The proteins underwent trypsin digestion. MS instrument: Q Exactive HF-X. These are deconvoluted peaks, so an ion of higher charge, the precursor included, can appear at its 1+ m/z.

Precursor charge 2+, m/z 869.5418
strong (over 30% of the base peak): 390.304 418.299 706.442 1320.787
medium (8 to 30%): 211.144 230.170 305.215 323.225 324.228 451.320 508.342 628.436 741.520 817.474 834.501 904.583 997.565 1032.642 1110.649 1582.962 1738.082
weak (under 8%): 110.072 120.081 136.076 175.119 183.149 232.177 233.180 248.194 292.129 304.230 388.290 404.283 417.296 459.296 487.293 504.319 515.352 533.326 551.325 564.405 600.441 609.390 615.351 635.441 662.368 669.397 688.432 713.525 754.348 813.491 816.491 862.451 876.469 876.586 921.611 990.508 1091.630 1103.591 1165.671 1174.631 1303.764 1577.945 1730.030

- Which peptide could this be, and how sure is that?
  [+304.2071]-LPILYQPTGK[+304.2071] (almost certain)

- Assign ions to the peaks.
  136.076 is imm. Y; 183.149 is internal PI-CO; 211.144 is internal PI; 292.129 is internal YQ; 305.215 is whole tag; 324.228 is internal PIL; 390.304 is a(1); 418.299 is b(1); 451.320 is y(1); 487.293 is internal PILY; 508.342 is y(2); 515.352 is b(2); 600.441 is a(3); 609.390 is y(3); 615.351 is internal PILYQ; 628.436 is b(3); 688.432 is y(4)-H2O; 706.442 is y(4); 713.525 is a(4); 741.520 is b(4); 816.491 is y(5)-H2O; 817.474 is y(5)-NH3; 834.501 is y(5); 876.586 is a(5); 904.583 is b(5); 997.565 is y(6); 1032.642 is b(6); 1110.649 is y(7); 1303.764 is y(9)-NH3; 1320.787 is y(9); 1738.082 is prec

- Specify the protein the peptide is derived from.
  Perilipin (PLIN2, A0A9F2QW37), residues 94 to 103.

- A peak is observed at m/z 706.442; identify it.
  That's y(4) at m/z 706.442, in other words the last 4 residues (PTGK), charge 1+.

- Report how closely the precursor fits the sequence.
  Calculated m/z 869.5416 implies an error of +0.3 ppm.

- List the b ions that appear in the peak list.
  b1, b2, b3, b4, b5 and b6.